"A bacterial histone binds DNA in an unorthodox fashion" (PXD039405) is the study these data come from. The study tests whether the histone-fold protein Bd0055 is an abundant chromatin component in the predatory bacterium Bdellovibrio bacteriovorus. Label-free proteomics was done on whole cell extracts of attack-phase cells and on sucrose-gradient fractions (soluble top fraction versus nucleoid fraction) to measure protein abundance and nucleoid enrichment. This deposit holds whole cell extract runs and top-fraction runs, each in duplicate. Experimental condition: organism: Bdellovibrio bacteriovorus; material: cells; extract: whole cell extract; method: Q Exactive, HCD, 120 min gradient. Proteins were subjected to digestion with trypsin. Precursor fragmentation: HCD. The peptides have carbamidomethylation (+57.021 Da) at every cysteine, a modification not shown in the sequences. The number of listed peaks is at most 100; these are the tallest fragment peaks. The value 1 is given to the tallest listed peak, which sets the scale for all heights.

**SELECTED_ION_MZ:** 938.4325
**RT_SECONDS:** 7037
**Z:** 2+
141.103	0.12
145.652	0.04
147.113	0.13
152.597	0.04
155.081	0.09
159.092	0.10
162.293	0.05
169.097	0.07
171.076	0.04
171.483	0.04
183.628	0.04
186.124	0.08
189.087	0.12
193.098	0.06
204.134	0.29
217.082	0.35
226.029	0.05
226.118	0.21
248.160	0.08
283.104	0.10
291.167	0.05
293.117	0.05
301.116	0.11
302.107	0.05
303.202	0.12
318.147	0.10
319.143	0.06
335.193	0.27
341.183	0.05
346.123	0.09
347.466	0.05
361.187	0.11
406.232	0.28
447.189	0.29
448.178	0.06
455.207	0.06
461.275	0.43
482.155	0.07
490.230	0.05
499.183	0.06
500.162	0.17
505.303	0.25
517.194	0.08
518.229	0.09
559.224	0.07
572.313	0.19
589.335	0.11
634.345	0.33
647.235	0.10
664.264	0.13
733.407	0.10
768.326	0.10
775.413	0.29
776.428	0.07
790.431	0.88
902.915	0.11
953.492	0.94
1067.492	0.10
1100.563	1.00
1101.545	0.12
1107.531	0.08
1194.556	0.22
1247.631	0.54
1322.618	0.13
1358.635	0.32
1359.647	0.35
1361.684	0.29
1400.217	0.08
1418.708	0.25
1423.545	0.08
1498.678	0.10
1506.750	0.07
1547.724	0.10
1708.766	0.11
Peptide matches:
1. APGYESGFEYWQGTVGK, probability 0.99
Molecular formula: C87H118N20O27
Calculated mass: 1874.8475 Da
Matched intensity: 28%
Backbone bonds with an ion: 10 of 16
Protein: Uncharacterized protein (Bd2534, Q6MK76)
Order not fixed by the main ion series: Y4-E5, S6-Y10, G13-T14
Peak annotations: 141.103 [a2+] | 147.113 [y1+] | 159.092 [Imm-W] | 169.097 [b2+] | 186.124 [y2-H2O+] | 204.134 [y2+] | 226.118 [b3+] | 303.202 [y3+] | 318.147 [int PGY] | 447.189 [int PGYE] | 461.275 [y5+] | 490.230 [a5+] | 518.229 [b5+] | 572.313 [y6-NH3+] | 589.335 [y6+] | 775.413 [y7+] | 902.915 [y16++] | 1358.635 [y12+] | 1359.647 [y12+ M+1]